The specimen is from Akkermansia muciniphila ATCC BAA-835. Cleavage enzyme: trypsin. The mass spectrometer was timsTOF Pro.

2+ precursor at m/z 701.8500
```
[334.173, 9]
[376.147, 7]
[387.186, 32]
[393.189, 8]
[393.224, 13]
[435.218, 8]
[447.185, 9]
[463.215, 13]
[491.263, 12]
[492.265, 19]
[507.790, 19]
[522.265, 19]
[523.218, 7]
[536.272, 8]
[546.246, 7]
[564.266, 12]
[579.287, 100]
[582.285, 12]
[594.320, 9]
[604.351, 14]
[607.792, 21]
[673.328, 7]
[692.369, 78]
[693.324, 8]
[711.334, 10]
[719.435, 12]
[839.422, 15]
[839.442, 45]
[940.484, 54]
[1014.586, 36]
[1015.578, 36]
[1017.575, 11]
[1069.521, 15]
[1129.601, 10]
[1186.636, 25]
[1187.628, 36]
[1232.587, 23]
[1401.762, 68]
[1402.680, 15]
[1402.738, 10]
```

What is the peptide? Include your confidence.
1. VAYETFIGEFAR (99%)

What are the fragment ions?
334.173 = b3; 393.224 = y3; 463.215 = b4; 522.265 = y4; 536.272 = a5; 546.246 = b5-18; 564.266 = b5; 579.287 = y5; 607.792 = y10-18^2; 692.369 = y6; 693.324 = b6-18; 711.334 = b6; 839.442 = y7; 940.484 = y8; 1069.521 = y9; 1232.587 = y10

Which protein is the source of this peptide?
DNA mismatch repair protein MutL (mutL, B2ULE2), residues 570 to 581.

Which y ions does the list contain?
y3, y4, y5, y6, y7, y8, y9 and y10.

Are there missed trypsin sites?
Missed cleavages: none.

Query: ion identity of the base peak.
The ion observed at m/z 579.287 is y5. It represents the last 5 residues (GEFAR), charge 1+.